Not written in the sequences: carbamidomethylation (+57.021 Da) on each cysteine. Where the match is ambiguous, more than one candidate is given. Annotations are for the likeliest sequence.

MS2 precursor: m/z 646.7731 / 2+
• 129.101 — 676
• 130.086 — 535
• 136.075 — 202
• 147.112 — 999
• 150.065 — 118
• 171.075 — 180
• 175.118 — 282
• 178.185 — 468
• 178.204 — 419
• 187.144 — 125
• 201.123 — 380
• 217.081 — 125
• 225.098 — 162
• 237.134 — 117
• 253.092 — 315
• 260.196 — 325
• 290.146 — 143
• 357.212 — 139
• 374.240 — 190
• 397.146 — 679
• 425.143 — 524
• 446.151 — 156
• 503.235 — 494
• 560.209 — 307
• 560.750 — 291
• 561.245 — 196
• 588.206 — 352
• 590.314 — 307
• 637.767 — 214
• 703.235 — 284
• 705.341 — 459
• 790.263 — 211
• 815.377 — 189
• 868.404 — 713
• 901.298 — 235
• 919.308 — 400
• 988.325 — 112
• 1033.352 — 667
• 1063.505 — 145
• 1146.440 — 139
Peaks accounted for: 129.10 (y1-H2O) | 130.09 (y1-NH3) | 136.08 (Imm-Y) | 147.11 (y1) | 217.08 (internal SE) | 225.10 (internal DH-CO) | 253.09 (internal DH) | 260.20 (y2) | 357.21 (y3-NH3) | 374.24 (y3) | 397.15 (a4) | 425.14 (b4) | 446.15 (internal DSEN) | 503.24 (y8++) | 560.21 (a5) | 560.75 (y9++) | 588.21 (b5) | 590.31 (y5) | 637.77 (precursor-H2O++) | 703.24 (b6) | 705.34 (y6) | 790.26 (b7) | 868.40 (y7) | 901.30 (b8-H2O) | 919.31 (b8) | 1033.35 (b9) | 1146.44 (b10)
Interpretation: GDDHYDSENIK
Confidence in the match: 99%
Intensity explained: 78%; Bonds covered: 9 of 10; Source protein: Spectrin alpha chain, erythrocytic 1 (SPTA1, P02549); Location: 544-554; Taxon: Homo sapiens; Neutral mass: 1291.532 Da; Specificity: one end was not made by the enzyme

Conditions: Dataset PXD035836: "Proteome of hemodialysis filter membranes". The specimen is from Homo sapiens. Experimental condition: material: hemodialysis membrane eluate; clinical group: end stage renal disease; treatment: hemodialysis; extract: chaotropic buffer elution; method: Orbitrap Fusion Lumos. Digested with trypsin. Fragmentation type: HCD.